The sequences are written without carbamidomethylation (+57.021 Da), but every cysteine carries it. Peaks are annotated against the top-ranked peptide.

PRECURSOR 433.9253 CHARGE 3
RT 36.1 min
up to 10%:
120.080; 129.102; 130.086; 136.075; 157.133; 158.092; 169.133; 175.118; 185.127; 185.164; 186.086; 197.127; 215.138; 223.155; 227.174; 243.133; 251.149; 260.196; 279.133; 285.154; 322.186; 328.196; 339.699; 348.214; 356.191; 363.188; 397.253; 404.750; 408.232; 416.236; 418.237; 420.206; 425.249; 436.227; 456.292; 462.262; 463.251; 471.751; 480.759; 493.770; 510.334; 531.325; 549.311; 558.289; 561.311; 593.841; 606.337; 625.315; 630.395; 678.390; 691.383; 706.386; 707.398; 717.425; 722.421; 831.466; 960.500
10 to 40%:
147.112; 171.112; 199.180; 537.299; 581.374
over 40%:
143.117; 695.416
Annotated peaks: y1 at 175.118, y3 at 418.237, y4 at 531.325, y5 at 630.395, y6 at 717.425, y7 at 831.466, y7(2+) at 416.236, y8 at 960.500, y8(2+) at 480.759, y9(2+) at 537.299, y10(2+) at 593.841, b2 at 227.174, y1-NH3 at 158.092, y8-H2O(2+) at 471.751, a2 at 199.180
First choice: LLLENSVLKDR
Assignment confidence: 99%
Theoretical neutral mass: 1298.7558 Da
Mass error: -1.3 ppm
Share of listed intensity explained: 18%
Bond coverage: 9 of 10
Organism: Caenorhabditis elegans
Observed mass: 1298.754 Da
Stretches of unproven order: K9-D10

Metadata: The sample derives from Caenorhabditis elegans. Recorded for this sample: material: embryos; treatment: heat stress (26 °C); extract: GFP-Trap immunoprecipitation. The protease here was trypsin. Fragmentation: HCD; instrument: Orbitrap Exploris 480.